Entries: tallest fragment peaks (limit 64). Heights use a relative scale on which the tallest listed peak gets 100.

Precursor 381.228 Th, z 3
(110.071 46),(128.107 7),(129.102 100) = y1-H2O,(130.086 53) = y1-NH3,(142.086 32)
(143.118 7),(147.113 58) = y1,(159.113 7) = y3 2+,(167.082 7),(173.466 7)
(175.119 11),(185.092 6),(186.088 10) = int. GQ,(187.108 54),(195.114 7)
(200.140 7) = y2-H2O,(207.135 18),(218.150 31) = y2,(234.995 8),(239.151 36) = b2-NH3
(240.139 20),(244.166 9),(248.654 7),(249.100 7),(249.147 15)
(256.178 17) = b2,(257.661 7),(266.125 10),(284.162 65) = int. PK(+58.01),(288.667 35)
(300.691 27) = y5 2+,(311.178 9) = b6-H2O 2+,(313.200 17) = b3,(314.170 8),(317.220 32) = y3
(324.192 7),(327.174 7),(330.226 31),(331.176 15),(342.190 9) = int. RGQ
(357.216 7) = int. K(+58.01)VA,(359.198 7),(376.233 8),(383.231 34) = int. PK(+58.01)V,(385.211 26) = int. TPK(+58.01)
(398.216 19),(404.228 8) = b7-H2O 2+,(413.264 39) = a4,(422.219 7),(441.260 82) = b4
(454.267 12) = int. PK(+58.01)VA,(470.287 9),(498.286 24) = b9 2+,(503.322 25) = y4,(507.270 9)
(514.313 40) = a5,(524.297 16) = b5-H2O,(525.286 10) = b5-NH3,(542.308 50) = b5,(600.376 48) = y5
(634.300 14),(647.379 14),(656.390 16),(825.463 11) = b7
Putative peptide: VRGQTPK(+58.01)VAK, likely
Measured neutral mass: 1140.662 Da

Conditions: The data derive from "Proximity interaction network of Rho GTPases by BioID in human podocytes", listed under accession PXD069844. The origin of the sample is Homo sapiens. Sample conditions: material: immortalized podocytes, streptavidin pulldown; treatment: BioID bait Cdc42; genotype: wild type. The proteins were cleaved with trypsin. Data acquired on Orbitrap Fusion.